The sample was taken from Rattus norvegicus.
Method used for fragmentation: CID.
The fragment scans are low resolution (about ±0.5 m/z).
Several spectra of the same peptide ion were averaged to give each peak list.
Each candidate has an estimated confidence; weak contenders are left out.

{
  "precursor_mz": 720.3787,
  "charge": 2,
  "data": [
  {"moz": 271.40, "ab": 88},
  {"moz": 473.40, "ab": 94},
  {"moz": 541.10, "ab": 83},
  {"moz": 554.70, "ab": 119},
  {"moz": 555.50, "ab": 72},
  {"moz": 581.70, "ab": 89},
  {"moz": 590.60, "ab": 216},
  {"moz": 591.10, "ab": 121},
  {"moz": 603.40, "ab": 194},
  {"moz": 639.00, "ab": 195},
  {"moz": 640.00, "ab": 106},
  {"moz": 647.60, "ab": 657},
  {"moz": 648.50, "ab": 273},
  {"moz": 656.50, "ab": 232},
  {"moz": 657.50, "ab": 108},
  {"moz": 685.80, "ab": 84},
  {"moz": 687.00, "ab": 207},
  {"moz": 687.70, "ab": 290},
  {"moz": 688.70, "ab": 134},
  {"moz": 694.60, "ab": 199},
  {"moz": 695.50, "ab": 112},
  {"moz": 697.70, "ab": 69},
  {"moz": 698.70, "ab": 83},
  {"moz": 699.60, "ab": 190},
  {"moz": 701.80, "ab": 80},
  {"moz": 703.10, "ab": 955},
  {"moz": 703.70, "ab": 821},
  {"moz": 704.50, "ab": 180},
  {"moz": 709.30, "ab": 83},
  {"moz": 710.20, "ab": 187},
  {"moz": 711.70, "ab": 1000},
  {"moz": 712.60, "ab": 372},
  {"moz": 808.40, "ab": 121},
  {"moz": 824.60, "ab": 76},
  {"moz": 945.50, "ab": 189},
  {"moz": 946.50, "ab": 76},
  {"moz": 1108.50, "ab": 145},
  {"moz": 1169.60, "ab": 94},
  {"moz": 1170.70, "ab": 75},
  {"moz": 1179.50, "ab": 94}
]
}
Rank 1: NRPINVNHYANK 99%
Modified residues: none
Formula: C62H98N22O18
Bond coverage: 7 of 11
From protein: Ninjurin-1 (Ninj1, P70617)
Residues: 33-44
Organism: Rattus norvegicus
Peak identities: 473.40: b8 2+, 647.60: b11 2+, 694.60: b6, 695.50: b6 isotope, 711.70: precursor-H2O 2+, 808.40: b7, 945.50: b8, 946.50: b8 isotope, 1108.50: b9, 1169.60: y10, 1170.70: y10 isotope, 1179.50: b10